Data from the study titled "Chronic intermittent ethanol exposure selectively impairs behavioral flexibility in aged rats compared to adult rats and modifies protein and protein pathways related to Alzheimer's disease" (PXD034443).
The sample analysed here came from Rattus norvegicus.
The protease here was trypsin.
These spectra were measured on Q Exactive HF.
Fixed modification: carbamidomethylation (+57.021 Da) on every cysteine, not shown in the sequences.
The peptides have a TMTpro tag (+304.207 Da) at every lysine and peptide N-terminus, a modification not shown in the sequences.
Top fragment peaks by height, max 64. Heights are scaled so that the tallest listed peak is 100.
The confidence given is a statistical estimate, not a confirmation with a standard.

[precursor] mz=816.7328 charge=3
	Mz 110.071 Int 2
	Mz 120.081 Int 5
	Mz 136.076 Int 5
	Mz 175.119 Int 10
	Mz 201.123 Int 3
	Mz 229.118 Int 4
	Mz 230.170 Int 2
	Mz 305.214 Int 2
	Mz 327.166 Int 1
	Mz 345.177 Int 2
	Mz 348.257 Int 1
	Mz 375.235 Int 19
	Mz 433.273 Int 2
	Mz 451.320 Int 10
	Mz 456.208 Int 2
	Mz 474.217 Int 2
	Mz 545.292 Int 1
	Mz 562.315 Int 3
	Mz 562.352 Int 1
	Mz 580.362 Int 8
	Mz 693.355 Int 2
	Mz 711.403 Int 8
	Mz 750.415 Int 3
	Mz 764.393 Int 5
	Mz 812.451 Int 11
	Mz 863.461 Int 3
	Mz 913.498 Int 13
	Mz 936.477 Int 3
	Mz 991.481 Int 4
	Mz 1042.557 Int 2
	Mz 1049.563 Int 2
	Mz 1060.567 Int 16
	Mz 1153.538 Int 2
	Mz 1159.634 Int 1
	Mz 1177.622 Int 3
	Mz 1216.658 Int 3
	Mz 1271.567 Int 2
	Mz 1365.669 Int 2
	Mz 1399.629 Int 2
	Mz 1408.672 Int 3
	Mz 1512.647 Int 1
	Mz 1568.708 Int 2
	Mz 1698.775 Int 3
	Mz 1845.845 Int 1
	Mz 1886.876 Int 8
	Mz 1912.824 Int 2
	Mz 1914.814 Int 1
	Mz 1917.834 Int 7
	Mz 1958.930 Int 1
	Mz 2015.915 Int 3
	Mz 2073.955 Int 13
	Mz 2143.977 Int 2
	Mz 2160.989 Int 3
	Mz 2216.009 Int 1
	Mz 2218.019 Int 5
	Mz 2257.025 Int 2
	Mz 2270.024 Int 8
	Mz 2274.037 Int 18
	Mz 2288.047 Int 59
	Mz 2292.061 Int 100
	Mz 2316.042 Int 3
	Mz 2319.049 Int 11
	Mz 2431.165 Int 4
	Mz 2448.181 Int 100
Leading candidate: QEMAVCPEQLGEFLDSLR + a sodium ion in place of a proton (+21.982 Da) (site open)
ID confidence: probable
Measured neutral mass: 2447.177 Da
Assigned peaks: 120.08 [imm. F], 175.12 [y1], 305.21 [tag ion], 375.24 [y3], 433.27 [b1], 545.29 [b2-NH3], 562.32 [b2], 693.36 [b3], 750.42 [y6], 764.39 [b4], 863.46 [b5], 936.48 [y8], 1049.56 [y9], 1177.62 [y10], 1271.57 [b8], 1399.63 [b9], 1408.67 [y12-NH3], 1568.71 [y13-NH3], 1698.78 [b12], 1845.85 [b13], 1886.88 [y16], 1958.93 [b14], 2015.92 [y17], 2073.96 [b15], 2143.98 [b16-NH3], 2160.99 [b16], 2257.03 [b17-NH3], 2448.18 [precursor]